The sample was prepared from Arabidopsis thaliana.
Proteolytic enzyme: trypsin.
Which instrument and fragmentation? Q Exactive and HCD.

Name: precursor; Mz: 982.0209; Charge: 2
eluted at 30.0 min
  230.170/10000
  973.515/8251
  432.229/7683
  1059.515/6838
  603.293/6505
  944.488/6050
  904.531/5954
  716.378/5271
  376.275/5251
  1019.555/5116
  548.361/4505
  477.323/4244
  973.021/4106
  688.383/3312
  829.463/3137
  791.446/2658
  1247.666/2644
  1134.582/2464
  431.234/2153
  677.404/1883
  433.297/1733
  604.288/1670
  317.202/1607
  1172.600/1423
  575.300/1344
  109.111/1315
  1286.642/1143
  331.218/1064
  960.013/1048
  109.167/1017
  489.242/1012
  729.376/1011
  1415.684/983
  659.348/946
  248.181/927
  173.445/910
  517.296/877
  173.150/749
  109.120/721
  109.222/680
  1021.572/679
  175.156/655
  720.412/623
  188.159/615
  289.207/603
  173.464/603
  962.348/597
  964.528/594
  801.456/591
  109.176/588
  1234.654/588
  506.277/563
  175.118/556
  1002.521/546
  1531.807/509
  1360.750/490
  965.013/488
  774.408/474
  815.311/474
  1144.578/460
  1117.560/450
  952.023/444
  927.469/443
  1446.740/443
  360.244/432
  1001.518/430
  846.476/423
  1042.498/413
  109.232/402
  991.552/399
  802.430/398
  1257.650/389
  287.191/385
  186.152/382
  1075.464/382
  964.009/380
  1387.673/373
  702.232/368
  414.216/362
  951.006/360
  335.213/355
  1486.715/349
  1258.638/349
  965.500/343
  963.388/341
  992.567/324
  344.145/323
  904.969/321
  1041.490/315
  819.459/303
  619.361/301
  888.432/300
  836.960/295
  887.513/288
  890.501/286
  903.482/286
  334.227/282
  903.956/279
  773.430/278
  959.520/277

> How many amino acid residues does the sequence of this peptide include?
Length: 14 residues.

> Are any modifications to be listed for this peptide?
Yes - a TMT 6/10/11-plex tag on the N-terminus and a TMT 6/10/11-plex tag on K14.

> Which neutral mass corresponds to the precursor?
Neutral mass: 1962.027 Da; formula: (m/z − 1.00728) × 2.

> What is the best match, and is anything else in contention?
[TMT6plex]-SDGNILDDLNEATK[TMT6plex]
Confidence: 99%

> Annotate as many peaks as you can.
y1 (376.28), y2 (477.32), y3 (548.36), y4 (677.40), y5 (791.45), y6 (904.53), y7 (1019.56), y8 (1134.58), y9 (1247.67), y10 (1360.75), y12 (1531.81), b1 (317.20), b2 (432.23), b4 (603.29), b5 (716.38), b6 (829.46), b7 (944.49), b8 (1059.52), b9 (1172.60), b10 (1286.64), b11 (1415.68), b12 (1486.72), y5-18 (773.43), y7-17 (1002.52), y8-17 (1117.56), b2-18 (414.22), b7-17 (927.47), a1 (289.21), a4 (575.30), a5 (688.38), precursor-18^2 (973.02), precursor-17^2 (973.52), int(LDD) (344.15), intact tag (230.17)

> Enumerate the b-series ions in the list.
b1, b2, b4, b5, b6, b7, b8, b9, b10, b11 and b12.

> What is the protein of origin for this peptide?
Protein COLD-REGULATED 15B, chloroplastic (COR15B, Q9SIN5), residues 54 to 67.

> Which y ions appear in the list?
y1, y2, y3, y4, y5, y6, y7, y8, y9, y10 and y12.

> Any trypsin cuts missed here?
No missed sites.